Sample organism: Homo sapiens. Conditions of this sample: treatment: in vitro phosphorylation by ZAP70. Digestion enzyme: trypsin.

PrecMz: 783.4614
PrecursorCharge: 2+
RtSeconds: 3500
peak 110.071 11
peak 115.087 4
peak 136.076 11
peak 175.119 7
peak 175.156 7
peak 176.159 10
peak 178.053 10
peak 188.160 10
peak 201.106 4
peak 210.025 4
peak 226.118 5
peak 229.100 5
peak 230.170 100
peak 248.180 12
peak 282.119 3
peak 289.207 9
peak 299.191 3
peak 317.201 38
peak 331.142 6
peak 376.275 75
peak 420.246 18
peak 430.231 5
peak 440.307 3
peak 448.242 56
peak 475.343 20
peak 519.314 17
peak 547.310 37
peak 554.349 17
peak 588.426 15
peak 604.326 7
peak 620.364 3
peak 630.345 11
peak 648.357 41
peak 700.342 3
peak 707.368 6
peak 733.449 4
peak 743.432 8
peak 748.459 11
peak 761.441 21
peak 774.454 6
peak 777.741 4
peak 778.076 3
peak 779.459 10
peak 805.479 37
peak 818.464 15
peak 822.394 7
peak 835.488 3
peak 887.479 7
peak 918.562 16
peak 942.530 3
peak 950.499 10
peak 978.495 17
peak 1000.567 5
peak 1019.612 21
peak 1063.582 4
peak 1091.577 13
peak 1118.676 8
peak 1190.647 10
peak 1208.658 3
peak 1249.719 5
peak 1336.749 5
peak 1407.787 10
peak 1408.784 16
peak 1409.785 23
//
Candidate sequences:
* (+229.16)-SMVTLGC(+57.02)LVK(+229.16): 0.99
Calculated mass: 1564.9087 Da | Precursor error: -0.3 ppm | Matched intensity: 73% | Cleavages seen: 9 of 9 | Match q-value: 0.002
Explained peaks:
- y1, 376.275
- y2, 475.343
- y3, 588.426
- y4, 748.459
- y5, 805.479
- y6, 918.562
- y7, 1019.612
- y8, 1118.676
- y9, 1249.719
- b1, 317.201
- b2, 448.242
- b3, 547.310
- b4, 648.357
- b5, 761.441
- b6, 818.464
- b7, 978.495
- b8, 1091.577
- b9, 1190.647
- b2-H2O, 430.231
- b4-H2O, 630.345
- b5-H2O, 743.432
- a1, 289.207
- a2, 420.246
- a3, 519.314
- a4, 620.364
- a5, 733.449
- a7, 950.499
- a8, 1063.582
- precursor-H2O++, 774.454
- internal-LGC(+57.02), 331.142
- tag ion, 230.170